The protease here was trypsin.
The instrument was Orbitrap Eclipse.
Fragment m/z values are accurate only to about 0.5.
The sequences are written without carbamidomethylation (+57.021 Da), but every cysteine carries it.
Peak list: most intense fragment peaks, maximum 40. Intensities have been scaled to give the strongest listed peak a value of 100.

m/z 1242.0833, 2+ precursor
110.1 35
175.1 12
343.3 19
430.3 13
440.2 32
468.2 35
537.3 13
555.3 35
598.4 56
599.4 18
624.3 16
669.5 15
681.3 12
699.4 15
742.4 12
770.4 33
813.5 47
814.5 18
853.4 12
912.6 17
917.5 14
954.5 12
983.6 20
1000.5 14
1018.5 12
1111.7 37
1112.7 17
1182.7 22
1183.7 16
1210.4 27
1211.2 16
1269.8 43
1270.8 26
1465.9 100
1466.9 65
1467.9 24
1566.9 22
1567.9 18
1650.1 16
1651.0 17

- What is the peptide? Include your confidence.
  {"SDQHSSGAM[Oxidation]TPVSAGAAVGSAPASPAR": 0.99}

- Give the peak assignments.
  y17 = 1465.9; y17+i = 1466.9; y6 = 598.4; y9 = 813.5; y15 = 1269.8; y13 = 1111.7; imm. H = 110.1; b4 = 468.2; b5 = 555.3; b8 = 770.4; a4 = 440.2; y15+i = 1270.8; y14 = 1182.7; y18 = 1566.9; y11 = 983.6; y3 = 343.3; y9+i = 814.5; y18+i = 1567.9; y6+i = 599.4; y10 = 912.6; y13+i = 1112.7; y14+i = 1183.7; b6-H2O = 624.3; b7 = 699.4; y7 = 669.5; b10-H2O = 1000.5; b9 = 917.5; y4 = 430.3; b5-H2O = 537.3; b7-H2O = 681.3; a8 = 742.4; a2 or y1 = 175.1; b10 = 1018.5

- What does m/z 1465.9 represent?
  The ion y17 accounts for m/z 1465.9: the last 17 residues (PVSAGAAVGSAPASPAR), charge 1+.

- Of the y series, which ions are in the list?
  y3, y4, y6, y7, y9, y10, y11, y13, y14, y15, y17 and y18.